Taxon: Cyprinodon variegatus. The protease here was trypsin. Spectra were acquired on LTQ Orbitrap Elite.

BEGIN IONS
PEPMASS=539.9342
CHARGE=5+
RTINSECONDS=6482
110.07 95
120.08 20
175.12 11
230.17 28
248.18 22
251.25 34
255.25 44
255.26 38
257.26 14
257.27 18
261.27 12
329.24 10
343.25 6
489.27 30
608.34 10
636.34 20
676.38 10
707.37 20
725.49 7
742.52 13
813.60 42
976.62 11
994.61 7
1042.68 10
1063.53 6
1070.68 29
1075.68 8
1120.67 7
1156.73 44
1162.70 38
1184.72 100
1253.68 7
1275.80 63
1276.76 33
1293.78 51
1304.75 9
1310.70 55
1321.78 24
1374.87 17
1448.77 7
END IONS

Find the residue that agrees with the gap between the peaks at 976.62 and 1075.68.
Delta = 99.06; match: valine (V) (residue mass 99.07).

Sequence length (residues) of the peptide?
17 amino acid residues.

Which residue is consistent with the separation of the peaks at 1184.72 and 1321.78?
Subtraction gives 137.06, which matches the residue mass of histidine (H) (137.06).

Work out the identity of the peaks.
b6 = 1184.72, H immonium = 110.07, y9 = 1275.80, a7 = 1293.78, a6 = 1156.73, b3 = 813.60, y8 = 1162.70, b5 = 1070.68, cleaved tag = 230.17, b7 = 1321.78, F immonium = 120.08, y10 = 1374.87, y4 = 742.52, y1 = 175.12, y6 = 976.62, a5 = 1042.68, b7-NH3 = 1304.75, y7 = 1075.68, y4-NH3 = 725.49, b1 = 343.25

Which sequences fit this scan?
[TMT6plex]-IIK[TMT6plex]PC[Carbamidomethyl]NHVLSVSFPIK[TMT6plex]R [confident]

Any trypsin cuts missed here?
n = 1; after K16.

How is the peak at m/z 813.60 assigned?
Ion: b3. m/z: 813.60. Corresponds to the first 3 residues (IIK), charge 1+.

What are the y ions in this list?
y1, y4, y6, y7, y8, y9 and y10.